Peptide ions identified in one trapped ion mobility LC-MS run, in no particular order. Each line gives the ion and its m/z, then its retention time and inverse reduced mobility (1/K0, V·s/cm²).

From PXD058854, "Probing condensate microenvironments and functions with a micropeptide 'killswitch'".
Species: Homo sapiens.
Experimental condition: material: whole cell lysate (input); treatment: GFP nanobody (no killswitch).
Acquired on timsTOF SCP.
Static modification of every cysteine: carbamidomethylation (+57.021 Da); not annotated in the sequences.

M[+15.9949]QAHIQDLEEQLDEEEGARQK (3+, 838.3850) RT 33.4 min; 1/K0 = 1.053
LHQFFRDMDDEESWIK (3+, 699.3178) RT 39.4 min; 1/K0 = 0.894
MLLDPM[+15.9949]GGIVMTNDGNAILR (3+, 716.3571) RT 52.9 min; 1/K0 = 1.022
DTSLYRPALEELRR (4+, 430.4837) RT 32.4 min; 1/K0 = 0.755
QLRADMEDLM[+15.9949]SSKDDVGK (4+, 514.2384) RT 31.4 min; 1/K0 = 0.832
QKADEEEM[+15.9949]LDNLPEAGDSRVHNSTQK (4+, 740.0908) RT 27.5 min; 1/K0 = 0.948
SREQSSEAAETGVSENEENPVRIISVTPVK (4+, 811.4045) RT 36.8 min; 1/K0 = 1.020
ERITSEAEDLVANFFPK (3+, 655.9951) RT 55.5 min; 1/K0 = 0.917
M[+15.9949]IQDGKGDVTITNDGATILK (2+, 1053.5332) RT 33.4 min; 1/K0 = 1.223
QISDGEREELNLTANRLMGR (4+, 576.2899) RT 36.4 min; 1/K0 = 0.862